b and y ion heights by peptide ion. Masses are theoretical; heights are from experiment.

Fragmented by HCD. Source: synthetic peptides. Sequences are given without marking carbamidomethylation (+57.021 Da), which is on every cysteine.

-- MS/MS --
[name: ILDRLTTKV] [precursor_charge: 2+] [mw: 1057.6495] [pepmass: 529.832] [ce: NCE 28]
[118.086,8] y1
[227.175,21] b2
[246.181,34] y2
[342.202,5] b3
[347.229,12] y3
[356.721,1] b6++
[359.235,7] y6++
[416.748,3] y7++
[448.277,5] y4
[471.293,39] b8++
[473.290,20] y8++
[498.303,9] b4
[561.361,2] y5
[611.388,13] b5
[712.435,43] b6
[717.462,6] y6
[813.483,100] b7
[832.489,36] y7
[941.578,17] b8
[945.573,21] y8

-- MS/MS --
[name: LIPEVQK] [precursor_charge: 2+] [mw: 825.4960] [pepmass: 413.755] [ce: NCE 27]
[147.113,40] y1
[227.175,20] b2
[275.171,29] y2
[300.671,49] y5++
[324.228,29] b3
[503.282,43] y4
[552.339,10] b5
[600.335,100] y5

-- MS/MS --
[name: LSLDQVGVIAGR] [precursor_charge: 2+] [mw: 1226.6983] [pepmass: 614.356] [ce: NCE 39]
[175.119,9] y1
[201.123,29] b2
[232.140,7] y2
[303.178,15] y3
[314.207,1] b3
[400.243,1] y8++
[416.262,21] y4
[429.234,6] b4
[515.330,8] y5
[557.293,2] b5
[572.352,100] y6
[656.361,1] b6
[671.420,41] y7
[713.383,1] b7
[799.478,27] y8
[914.505,32] y9
[1027.589,10] y10
[1114.621,9] y11

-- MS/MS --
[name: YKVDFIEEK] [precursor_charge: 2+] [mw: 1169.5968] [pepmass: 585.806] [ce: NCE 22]
[147.113,9] y1
[276.155,29] y2
[292.166,100] b2
[391.234,22] b3
[405.198,8] y3
[504.274,42] y8++
[506.261,12] b4
[512.753,1] b8++
[518.282,5] y4
[653.329,3] b5
[665.350,13] y5
[766.413,4] b6
[780.377,28] y6
[879.446,99] y7
[895.456,12] b7
[1007.541,3] y8
[1024.499,5] b8

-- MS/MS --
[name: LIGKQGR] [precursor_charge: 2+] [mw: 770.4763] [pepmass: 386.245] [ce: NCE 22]
[175.119,95] y1
[227.175,6] b2
[232.140,12] y2
[329.703,20] y6++
[597.372,100] b6
[658.399,26] y6

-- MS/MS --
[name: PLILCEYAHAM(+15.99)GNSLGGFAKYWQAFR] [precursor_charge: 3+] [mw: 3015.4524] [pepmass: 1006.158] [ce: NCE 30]
[175.119,16] y1
[211.144,100] b2
[322.187,3] y2
[324.228,56] b3
[393.224,5] y3
[437.312,17] b4
[499.764,5] y7++
[521.283,8] y4
[535.283,4] y8++
[597.343,8] b5
[665.838,8] y11++
[686.823,3] b12++
[707.362,21] y5
[722.380,4] y12++
[726.385,9] b6
[743.844,3] b13++
[787.361,9] b14++
[851.428,13] y15++
[870.426,35] y6
[889.449,8] b7
[924.946,4] y16++
[960.465,24] y17++
[998.521,24] y7
[1028.994,23] y18++
[1064.513,18] y19++
[1069.558,17] y8
[1097.545,5] b9
[1146.044,16] y20++
[1168.582,4] b10
[1210.566,10] y21++
[1216.626,4] y9
[1273.648,13] y10
[1290.581,31] y22++
[1315.617,31] b11
[1330.669,27] y11
[1347.123,17] y23++
[1348.143,33] b24++
[1403.665,13] y24++